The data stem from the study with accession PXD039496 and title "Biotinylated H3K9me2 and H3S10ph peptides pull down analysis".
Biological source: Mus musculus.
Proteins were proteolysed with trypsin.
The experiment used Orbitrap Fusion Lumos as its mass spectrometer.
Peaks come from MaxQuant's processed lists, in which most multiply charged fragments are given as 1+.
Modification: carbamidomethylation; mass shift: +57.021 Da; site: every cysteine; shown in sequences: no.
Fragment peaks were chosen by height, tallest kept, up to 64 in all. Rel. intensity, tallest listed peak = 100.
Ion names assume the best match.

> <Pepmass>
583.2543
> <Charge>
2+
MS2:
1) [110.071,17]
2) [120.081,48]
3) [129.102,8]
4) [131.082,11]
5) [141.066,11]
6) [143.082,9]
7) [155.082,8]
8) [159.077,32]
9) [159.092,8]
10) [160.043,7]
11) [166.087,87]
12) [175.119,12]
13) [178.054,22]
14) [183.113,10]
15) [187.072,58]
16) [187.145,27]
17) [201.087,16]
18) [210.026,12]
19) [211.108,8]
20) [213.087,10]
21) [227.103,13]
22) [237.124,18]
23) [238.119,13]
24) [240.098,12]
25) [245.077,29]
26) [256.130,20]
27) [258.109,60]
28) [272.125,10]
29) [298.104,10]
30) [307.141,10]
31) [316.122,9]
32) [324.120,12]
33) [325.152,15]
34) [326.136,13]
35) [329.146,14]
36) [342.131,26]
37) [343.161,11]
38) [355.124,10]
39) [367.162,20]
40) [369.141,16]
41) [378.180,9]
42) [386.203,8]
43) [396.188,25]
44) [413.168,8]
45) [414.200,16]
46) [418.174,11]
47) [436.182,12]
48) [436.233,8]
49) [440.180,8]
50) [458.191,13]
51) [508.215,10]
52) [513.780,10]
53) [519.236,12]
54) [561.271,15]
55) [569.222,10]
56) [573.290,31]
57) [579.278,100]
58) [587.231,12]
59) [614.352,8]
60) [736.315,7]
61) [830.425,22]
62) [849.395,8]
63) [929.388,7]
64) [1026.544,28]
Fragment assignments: 579.278 (y6) | 166.087 (y1) | 258.109 (b3) | 187.072 (b2) | 120.081 (imm F) | 159.077 (a2) | 256.130 (int(PGT)) | 237.124 (y2) | 414.200 (int(PGTSA)) | 201.087 (int(EA)) | 561.271 (y6-H2O) | 329.146 (b4) | 227.103 (int(EP)) | 238.119 (int(PGT-H2O)) | 458.191 (b5) | 587.231 (b6) | 240.098 (b3-H2O) | 343.161 (int(PGTS)) | 272.125 (int(EAA)) | 569.222 (b6-H2O) | 143.082 (int(AA)) | 413.168 (int(EEPG)) | 440.180 (b5-H2O) | 155.082 (int(PG)) | 929.388 (b10)
Top hit: GEAAEEPGTSAF
Posterior probability: 99%
Elemental formula: C49H72N12O21 | Calculated monoisotopic mass: 1164.4935 Da | Precursor error: +0.5 ppm | Bonds covered: 7 of 11 | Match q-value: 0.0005 | Protein: Scm polycomb group protein like 2 (Scml2, B1AVB3) | Taxon: Mus musculus